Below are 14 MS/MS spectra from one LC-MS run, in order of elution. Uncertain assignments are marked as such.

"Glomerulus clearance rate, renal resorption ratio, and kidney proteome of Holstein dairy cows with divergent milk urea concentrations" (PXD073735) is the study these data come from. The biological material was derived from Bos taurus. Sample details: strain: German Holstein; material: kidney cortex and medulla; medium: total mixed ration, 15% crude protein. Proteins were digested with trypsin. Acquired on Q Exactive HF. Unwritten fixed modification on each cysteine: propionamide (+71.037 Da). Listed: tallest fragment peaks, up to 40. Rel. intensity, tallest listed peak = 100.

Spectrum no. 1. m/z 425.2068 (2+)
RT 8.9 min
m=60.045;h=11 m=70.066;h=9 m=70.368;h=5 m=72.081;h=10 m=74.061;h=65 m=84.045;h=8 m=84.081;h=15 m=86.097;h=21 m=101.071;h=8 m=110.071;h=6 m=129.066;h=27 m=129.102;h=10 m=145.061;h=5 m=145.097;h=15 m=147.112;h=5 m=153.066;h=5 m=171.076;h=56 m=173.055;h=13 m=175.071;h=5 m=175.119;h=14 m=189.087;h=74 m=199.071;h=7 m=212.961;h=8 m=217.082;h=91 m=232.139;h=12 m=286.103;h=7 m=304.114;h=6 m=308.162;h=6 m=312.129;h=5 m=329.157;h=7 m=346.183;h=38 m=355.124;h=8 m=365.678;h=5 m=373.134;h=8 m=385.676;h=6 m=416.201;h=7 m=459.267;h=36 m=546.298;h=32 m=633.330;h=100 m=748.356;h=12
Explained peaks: 60.045 (S immonium), 74.061 (a1), 86.097 (L/I immonium), 175.071 (int SS), 175.119 (y1), 189.087 (a2), 199.071 (b2-H2O), 217.082 (b2), 232.139 (y2), 286.103 (b3-H2O), 304.114 (b3), 308.162 (y6-H2O²⁺), 329.157 (y3-NH3), 346.183 (y3), 365.678 (y7-H2O²⁺), 373.134 (b4-H2O), 416.201 (parent-H2O²⁺), 459.267 (y4), 546.298 (y5), 633.330 (y6), 748.356 (y7)
Peptide: TDSSINGR
Estimated confidence: 0.99
Formula: C32H56N12O15 | Cleavages seen: 7 of 7

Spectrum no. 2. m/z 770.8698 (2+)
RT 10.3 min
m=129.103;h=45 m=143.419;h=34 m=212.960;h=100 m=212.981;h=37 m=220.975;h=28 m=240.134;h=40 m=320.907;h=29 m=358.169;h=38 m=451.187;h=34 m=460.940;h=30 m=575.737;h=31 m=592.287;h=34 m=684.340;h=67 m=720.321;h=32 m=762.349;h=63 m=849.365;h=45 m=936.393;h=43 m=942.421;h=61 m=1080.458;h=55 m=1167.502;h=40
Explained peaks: 358.169 (b3), 592.287 (y10²⁺), 684.340 (y6), 762.349 (parent-NH3²⁺), 942.421 (y8)
Peptide: KNDLQEEPTSSHR
Estimated confidence: 0.90
Formula: C62H101N21O25 | Cleavages seen: 3 of 12

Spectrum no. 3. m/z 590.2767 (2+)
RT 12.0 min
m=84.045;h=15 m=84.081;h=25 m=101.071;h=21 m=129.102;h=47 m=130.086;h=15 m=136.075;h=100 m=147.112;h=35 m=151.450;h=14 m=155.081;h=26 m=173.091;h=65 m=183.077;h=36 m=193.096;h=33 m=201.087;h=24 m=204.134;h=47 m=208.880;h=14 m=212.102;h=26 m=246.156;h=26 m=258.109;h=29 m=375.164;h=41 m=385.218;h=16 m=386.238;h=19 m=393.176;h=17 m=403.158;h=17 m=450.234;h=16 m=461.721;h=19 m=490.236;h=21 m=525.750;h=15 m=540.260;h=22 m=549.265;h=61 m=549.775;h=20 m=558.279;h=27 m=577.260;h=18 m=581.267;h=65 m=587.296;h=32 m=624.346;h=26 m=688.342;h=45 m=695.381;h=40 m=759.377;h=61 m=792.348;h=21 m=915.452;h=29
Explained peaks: 84.045 (E-H2O immonium), 84.081 (K-NH3 immonium), 129.102 (y1-H2O), 130.086 (y1-NH3), 136.075 (Y immonium), 147.112 (y1), 173.091 (a2), 183.077 (b2-H2O), 201.087 (b2), 204.134 (y2), 258.109 (b3), 386.238 (y4-CH4SO), 393.176 (int GYAT), 403.158 (b4-H2O), 450.234 (y4), 461.721 (y8²⁺), 490.236 (y9²⁺), 525.750 (y10²⁺), 558.279 (parent-CH4SO²⁺), 581.267 (parent-H2O²⁺), 587.296 (y5), 624.346 (y6-CH4SO), 688.342 (y6), 695.381 (y7-CH4SO), 759.377 (y7)
Peptide: EAGYATHM[+15.9949]VGK
Estimated confidence: 0.99
Formula: C50H78N14O17S | Cleavages seen: 9 of 10

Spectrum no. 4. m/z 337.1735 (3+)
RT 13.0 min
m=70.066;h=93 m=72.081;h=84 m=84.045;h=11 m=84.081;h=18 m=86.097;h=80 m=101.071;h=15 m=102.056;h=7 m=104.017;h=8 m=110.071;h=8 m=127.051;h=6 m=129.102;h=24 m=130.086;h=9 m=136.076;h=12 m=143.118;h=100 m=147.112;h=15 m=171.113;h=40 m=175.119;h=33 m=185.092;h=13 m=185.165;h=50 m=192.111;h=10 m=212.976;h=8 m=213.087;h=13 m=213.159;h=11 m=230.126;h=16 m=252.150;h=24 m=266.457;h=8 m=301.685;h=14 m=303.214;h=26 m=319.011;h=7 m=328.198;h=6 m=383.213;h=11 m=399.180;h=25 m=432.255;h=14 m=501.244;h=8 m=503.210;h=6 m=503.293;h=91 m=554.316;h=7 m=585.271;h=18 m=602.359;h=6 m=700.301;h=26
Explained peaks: 70.066 (P immonium), 72.081 (V immonium), 86.097 (L/I immonium), 110.071 (H immonium), 175.119 (y1), 185.092 (int PD-CO), 185.165 (a2), 192.111 (y3²⁺), 213.087 (int PD), 213.159 (b2), 266.457 (y7³⁺), 383.213 (y3), 399.180 (y7²⁺), 585.271 (y5), 700.301 (y6)
Peptide: VIPDSDAHR
Estimated confidence: 0.99
Formula: C42H68N14O15 | Cleavages seen: 5 of 8

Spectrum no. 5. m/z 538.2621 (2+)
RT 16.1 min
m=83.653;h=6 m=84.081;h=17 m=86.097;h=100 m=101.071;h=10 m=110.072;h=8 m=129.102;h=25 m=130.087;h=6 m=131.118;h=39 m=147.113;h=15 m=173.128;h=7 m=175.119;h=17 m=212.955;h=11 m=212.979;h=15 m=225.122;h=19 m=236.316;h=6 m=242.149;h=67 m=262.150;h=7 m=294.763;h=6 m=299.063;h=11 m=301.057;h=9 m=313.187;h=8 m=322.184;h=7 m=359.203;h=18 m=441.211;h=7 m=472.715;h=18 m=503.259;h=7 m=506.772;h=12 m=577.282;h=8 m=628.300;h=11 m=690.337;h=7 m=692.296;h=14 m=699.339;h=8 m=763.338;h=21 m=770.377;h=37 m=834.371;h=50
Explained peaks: 86.097 (L/I immonium), 101.071 (Q immonium), 175.119 (y1), 225.122 (b2-NH3), 242.149 (b2), 262.150 (y2), 313.187 (b3), 359.203 (y3), 472.715 (y9-H2O²⁺), 628.300 (y6-CH4SO), 692.296 (y6), 699.339 (y7-CH4SO), 763.338 (y7), 770.377 (y8-CH4SO), 834.371 (y8)
Peptide: LQAADM[+15.9949]APSR
Estimated confidence: 0.99
Formula: C43H74N14O16S | Cleavages seen: 6 of 9

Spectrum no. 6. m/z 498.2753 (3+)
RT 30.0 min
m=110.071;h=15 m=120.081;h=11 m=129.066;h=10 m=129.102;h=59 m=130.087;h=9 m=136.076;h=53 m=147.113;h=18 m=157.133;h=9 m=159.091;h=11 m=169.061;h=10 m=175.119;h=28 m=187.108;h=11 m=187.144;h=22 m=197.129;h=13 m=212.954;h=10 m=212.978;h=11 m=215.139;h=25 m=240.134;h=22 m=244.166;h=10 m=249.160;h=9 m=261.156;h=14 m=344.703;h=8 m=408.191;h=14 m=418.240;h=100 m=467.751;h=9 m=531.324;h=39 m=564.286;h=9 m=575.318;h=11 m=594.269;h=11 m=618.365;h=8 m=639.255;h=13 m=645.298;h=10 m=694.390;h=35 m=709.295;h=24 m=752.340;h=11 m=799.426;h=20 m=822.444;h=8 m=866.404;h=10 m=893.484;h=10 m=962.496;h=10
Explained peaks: 136.076 (Y immonium), 175.119 (y1), 187.108 (int VS), 187.144 (a2), 197.129 (b2-H2O), 215.139 (b2), 418.240 (y4), 531.324 (y5), 575.318 (y10²⁺), 694.390 (y6), 799.426 (b7), 822.444 (y7), 893.484 (y8), 962.496 (b8)
Peptide: LTEKQAQYLGVSR
Estimated confidence: 0.99
Formula: C65H109N19O21 | Cleavages seen: 8 of 12

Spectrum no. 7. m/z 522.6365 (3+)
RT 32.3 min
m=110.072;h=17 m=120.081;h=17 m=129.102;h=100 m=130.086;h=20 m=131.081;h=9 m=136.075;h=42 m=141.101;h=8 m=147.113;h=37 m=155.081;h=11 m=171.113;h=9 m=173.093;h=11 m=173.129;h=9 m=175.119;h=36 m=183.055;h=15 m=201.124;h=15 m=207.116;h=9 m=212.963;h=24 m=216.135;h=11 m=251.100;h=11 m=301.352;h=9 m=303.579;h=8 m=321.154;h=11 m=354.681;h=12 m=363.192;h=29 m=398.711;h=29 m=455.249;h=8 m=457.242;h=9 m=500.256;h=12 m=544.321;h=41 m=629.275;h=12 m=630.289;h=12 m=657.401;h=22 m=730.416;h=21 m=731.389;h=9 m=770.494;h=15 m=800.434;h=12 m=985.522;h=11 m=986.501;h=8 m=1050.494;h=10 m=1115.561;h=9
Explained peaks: 110.072 (H immonium), 175.119 (y1), 354.681 (b6-NH3²⁺), 363.192 (b6²⁺), 398.711 (b7²⁺), 455.249 (b8²⁺), 544.321 (y5), 657.401 (y6), 770.494 (y7)
Peptide: KLM[+15.9949]HQAALLGQALR
Estimated confidence: 0.90
Formula: C68H120N22O18S | Cleavages seen: 5 of 13

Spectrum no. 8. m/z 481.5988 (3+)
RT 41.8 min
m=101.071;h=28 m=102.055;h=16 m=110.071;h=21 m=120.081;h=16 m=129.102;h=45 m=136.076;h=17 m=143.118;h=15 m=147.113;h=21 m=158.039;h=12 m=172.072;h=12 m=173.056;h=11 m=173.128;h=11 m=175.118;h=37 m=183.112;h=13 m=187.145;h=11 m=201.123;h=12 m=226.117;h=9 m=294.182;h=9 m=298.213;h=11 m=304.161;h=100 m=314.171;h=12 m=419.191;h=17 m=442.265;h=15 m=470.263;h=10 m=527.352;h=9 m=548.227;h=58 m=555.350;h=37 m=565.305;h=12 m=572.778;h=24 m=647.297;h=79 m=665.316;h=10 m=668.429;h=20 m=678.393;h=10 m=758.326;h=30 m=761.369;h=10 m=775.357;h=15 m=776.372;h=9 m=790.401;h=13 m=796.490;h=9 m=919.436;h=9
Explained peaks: 101.071 (Q immonium), 102.055 (E immonium), 175.118 (y1), 298.213 (int ALL), 304.161 (y2), 314.171 (int EAL), 419.191 (y3), 442.265 (b4), 470.263 (int LQVE), 527.352 (a5), 548.227 (y4), 555.350 (b5), 647.297 (y5), 668.429 (b6), 758.326 (y6-NH3), 775.357 (y6), 796.490 (b7)
Peptide: LKEALLQVEDER
Estimated confidence: 0.98
Formula: C62H107N17O22 | Cleavages seen: 8 of 11

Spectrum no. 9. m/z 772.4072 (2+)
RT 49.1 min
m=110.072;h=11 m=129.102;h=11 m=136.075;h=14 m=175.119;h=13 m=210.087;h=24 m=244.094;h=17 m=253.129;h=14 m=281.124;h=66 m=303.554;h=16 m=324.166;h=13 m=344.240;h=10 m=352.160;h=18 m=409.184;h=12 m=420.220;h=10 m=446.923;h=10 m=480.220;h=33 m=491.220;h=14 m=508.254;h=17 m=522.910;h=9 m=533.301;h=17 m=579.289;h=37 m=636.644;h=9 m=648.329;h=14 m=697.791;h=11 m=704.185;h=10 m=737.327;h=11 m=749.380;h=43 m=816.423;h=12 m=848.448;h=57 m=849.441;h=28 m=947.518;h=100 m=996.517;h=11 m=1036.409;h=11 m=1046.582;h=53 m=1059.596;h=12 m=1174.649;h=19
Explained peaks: 110.072 (H immonium), 175.119 (y1), 579.289 (b7-H2O), 947.518 (b10)
Peptide: KGAADPGPPRHSPTR
Estimated confidence: 0.60
Lower-ranked matches: none of these, probability 0.40

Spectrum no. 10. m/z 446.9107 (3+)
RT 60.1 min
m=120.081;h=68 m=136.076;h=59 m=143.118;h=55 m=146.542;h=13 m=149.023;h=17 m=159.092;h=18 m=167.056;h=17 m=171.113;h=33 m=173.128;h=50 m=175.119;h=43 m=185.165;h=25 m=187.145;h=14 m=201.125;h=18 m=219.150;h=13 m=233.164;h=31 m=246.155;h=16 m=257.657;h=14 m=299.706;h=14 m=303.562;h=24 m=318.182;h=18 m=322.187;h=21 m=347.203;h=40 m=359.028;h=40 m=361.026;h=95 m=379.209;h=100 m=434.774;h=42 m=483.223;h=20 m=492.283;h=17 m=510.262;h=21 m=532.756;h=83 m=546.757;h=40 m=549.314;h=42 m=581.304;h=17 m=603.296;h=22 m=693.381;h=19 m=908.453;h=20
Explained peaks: 120.081 (F immonium), 143.118 (a2), 171.113 (b2), 175.119 (y1), 318.182 (b3), 322.187 (y2), 379.209 (y3), 549.314 (y5), 908.453 (y10)
Peptide: VAFITGGGSGIGFR
Estimated confidence: 0.99
Formula: C61H95N17O17 | Cleavages seen: 7 of 13

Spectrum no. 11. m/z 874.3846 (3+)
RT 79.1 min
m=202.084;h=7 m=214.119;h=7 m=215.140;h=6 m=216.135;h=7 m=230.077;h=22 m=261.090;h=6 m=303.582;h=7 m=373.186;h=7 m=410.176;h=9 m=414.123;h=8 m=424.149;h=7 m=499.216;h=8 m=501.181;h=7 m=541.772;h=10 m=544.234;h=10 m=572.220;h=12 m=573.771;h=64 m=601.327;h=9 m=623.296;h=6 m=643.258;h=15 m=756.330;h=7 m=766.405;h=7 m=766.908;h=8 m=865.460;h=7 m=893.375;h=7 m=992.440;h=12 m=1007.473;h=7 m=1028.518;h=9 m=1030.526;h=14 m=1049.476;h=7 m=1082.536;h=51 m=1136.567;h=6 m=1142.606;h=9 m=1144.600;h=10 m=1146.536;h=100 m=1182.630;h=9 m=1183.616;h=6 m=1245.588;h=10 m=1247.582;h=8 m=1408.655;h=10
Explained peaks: 202.084 (a2), 230.077 (b2), 261.090 (int ME), 414.123 (b4-NH3), 424.149 (int MEY), 541.772 (y10-CH4SO²⁺), 544.234 (b5), 573.771 (y10²⁺), 623.296 (y11²⁺), 992.440 (y8), 1049.476 (y9), 1082.536 (y10-CH4SO), 1146.536 (y10), 1245.588 (y11), 1408.655 (y12)
Peptide: DNSNLYM[+15.9949]VMEYVPGGEM[+15.9949]FSHLR
Estimated confidence: 0.50
Lower-ranked matches: DNSNLYMVM[+15.9949]EYVPGGEM[+15.9949]FSHLR, probability 0.40

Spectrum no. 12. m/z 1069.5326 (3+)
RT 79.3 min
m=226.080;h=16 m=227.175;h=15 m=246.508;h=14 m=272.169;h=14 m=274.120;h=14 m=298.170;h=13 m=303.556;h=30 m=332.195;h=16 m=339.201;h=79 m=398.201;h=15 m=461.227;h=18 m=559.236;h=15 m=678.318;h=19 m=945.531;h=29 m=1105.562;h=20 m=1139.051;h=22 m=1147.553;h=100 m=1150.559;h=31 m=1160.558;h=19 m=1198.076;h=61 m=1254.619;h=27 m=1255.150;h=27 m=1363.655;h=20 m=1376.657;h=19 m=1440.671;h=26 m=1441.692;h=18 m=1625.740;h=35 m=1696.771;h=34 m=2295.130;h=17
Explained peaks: 274.120 (b3), 332.195 (y3), 339.201 (int PLQ), 398.201 (int PQTA), 461.227 (y4), 1139.051 (y20-NH3²⁺), 1147.553 (y20²⁺), 1150.559 (y9), 1198.076 (y21²⁺), 1254.619 (y22²⁺), 1363.655 (y11), 1625.740 (y13), 1696.771 (y14)
Peptide: AMASPLQITPQTATVAFDNVHFEYIEGQK
Estimated confidence: 0.90
Formula: C144H220N36O45S | Cleavages seen: 10 of 28

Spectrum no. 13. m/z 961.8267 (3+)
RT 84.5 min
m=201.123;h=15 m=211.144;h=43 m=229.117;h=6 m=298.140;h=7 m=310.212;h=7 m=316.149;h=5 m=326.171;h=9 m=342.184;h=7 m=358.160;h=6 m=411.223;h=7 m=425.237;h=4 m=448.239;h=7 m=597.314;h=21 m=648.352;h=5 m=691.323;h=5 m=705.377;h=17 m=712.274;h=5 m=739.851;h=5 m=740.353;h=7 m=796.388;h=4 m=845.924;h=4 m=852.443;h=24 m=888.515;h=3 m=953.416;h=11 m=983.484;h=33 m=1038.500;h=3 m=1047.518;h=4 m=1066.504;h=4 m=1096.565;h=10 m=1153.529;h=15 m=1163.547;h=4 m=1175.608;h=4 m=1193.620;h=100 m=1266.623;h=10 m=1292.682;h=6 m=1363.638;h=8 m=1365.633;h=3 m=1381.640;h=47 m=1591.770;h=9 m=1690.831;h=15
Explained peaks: 201.123 (a2), 211.144 (int PL), 229.117 (b2), 298.140 (b3-H2O), 310.212 (int PLV), 316.149 (b3), 326.171 (int LDP), 342.184 (int PLM), 411.223 (b4-H2O), 425.237 (int DPLV), 448.239 (y4), 597.314 (y11²⁺), 648.352 (y6), 691.323 (b12²⁺), 705.377 (y7), 739.851 (b13²⁺), 740.353 (b13²⁺ 13C), 796.388 (b14²⁺), 845.924 (b15²⁺), 852.443 (y8), 983.484 (y9), 1038.500 (b9), 1096.565 (y10), 1153.529 (b10), 1175.608 (y11-H2O), 1193.620 (y11), 1266.623 (b11), 1292.682 (y12), 1363.638 (b12-H2O), 1381.640 (b12), 1591.770 (b14), 1690.831 (b15)
Peptide: DISILQCHGDLDPLVPLMFGSLTAEK
Estimated confidence: 0.99
Formula: C128H207N31O40S2 | Cleavages seen: 15 of 25

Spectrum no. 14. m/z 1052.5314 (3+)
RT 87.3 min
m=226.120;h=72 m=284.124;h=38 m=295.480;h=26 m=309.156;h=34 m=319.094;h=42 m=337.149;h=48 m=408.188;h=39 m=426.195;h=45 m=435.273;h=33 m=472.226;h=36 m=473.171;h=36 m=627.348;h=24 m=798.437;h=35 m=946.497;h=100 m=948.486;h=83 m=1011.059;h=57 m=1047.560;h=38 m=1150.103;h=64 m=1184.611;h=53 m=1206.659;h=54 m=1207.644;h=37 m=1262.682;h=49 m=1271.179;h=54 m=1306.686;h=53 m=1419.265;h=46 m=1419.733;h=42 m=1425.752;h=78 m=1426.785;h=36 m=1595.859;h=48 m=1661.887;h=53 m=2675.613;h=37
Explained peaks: 226.120 (int PGA), 284.124 (int EPG), 319.094 (b2), 426.195 (int PGAAE), 435.273 (y3), 473.171 (b4), 798.437 (y14²⁺), 946.497 (y26³⁺), 948.486 (y8), 1011.059 (y18²⁺), 1047.560 (y9), 1150.103 (y20²⁺), 1184.611 (y10), 1206.659 (y21²⁺), 1262.682 (y22-NH3²⁺), 1271.179 (y22²⁺), 1306.686 (y23²⁺), 1419.265 (y26²⁺), 1425.752 (y12), 1595.859 (y14)
Peptide: [+42.0106]-M[+15.9949]EPGAAELYDQALLGILQHVGNVQDFLR
Estimated confidence: 0.90
Formula: C140H219N37O44S | Cleavages seen: 13 of 27